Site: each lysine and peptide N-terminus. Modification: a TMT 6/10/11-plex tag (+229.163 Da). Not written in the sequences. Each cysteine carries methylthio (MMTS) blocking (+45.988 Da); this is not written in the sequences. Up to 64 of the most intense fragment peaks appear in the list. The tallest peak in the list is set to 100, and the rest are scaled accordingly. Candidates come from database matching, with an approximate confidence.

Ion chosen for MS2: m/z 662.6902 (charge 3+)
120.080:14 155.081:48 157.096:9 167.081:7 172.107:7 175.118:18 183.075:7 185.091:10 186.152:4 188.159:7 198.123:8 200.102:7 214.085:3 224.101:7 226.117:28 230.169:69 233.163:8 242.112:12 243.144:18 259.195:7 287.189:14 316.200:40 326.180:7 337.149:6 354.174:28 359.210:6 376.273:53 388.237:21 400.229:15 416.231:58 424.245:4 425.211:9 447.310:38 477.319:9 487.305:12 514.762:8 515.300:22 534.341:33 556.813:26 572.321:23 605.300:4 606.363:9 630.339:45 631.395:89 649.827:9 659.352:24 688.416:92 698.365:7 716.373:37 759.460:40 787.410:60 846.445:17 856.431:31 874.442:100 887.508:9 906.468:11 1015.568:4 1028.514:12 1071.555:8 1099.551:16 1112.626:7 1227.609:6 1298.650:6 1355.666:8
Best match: GEVGSGASPGAQAGPSAK
ID confidence: very high
Formula: C78[13C]8H142N22[15N]2O29
Share of listed intensity explained: 81%
Bonds covered: 17 of 17
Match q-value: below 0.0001
Source protein: Ubiquitin carboxyl-terminal hydrolase 19 (Usp19, Q6J1Y9)
Species: Rattus norvegicus
Fragment assignments: internal PG (155.081); internal VG (157.096); internal SP-H2O (167.081); internal AQ-CO (172.107); internal SP (185.091); internal AQ (200.102); internal SPG-H2O (224.101); internal PGA (226.117); cleaved tag (230.169); internal SPG (242.112); a1 (259.195); b1 (287.189); y4++ (316.200); internal PGAQ (354.174); y1 (376.273); a2 (388.237); b2 (416.231); internal PGAQA (425.211); y2 (447.310); a3 (487.305); b3 (515.300); y3 (534.341); y10++ (556.813); b4 (572.321); y4 (631.395); b5 (659.352); y5 (688.416); b6-H2O (698.365); b6 (716.373); b7 (787.410); a8 (846.445); b8-H2O (856.431); b8 (874.442); y7 (887.508); y9 (1015.568); b10 (1028.514); a11 (1071.555); b11 (1099.551); y10 (1112.626); b12 (1227.609); b13 (1298.650); b14 (1355.666)

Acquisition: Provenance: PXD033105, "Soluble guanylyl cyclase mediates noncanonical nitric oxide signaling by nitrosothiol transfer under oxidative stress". The study covers Mus musculus and Rattus norvegicus. Digested with trypsin. MS/MS acquired on Q Exactive HF.